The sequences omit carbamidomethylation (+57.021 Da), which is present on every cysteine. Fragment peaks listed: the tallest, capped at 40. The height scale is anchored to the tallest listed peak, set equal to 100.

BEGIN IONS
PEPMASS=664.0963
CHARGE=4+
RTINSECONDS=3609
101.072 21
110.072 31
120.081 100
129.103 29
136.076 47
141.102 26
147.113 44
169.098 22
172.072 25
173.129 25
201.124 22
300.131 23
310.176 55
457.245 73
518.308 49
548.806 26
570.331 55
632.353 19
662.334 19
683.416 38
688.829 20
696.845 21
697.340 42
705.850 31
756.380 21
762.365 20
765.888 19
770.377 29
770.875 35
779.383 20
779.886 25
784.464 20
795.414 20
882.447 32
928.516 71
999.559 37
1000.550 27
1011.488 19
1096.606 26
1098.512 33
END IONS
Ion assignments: {"101.072": "immonium Q", "110.072": "immonium H", "120.081": "immonium F", "129.103": "y1-18", "136.076": "immonium Y", "141.102": "int. PA-28", "147.113": "y1", "169.098": "int. PA", "172.072": "b2", "300.131": "b3", "310.176": "y2", "457.245": "y3", "548.806": "y10(2+)", "570.331": "y4", "662.334": "b12(2+)", "683.416": "y5", "696.845": "b13-18(2+)", "697.340": "b13-17(2+)", "705.850": "b13(2+)", "770.377": "b14-18(2+)", "770.875": "b14-17(2+)", "779.383": "b14(2+)", "779.886": "b14(2+) M+1", "784.464": "y6", "928.516": "y8", "999.559": "y9", "1096.606": "y10"}
Best candidate: NGQNAAVVHRFESFPAGSTLIFYK
Confidence: very high, 99%
Alternative assignments: none close
Modified residues: none | Elemental formula: C122H181N33O34 | Mass error: +4.2 ppm | Bond coverage: 13 of 23 | Organism: Homo sapiens | Measured neutral mass: 2652.356 Da

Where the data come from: Taxonomy: Homo sapiens. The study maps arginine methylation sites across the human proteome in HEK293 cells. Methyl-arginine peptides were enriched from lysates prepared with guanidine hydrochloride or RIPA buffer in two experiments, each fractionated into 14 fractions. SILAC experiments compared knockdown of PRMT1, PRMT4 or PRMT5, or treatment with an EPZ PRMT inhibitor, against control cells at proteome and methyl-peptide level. Experimental condition: strain: HEK293; material: cells; extract: total proteome; method: SILAC labelling; fraction: 11. Cleaved with trypsin. The technique used to fragment the peptides was HCD.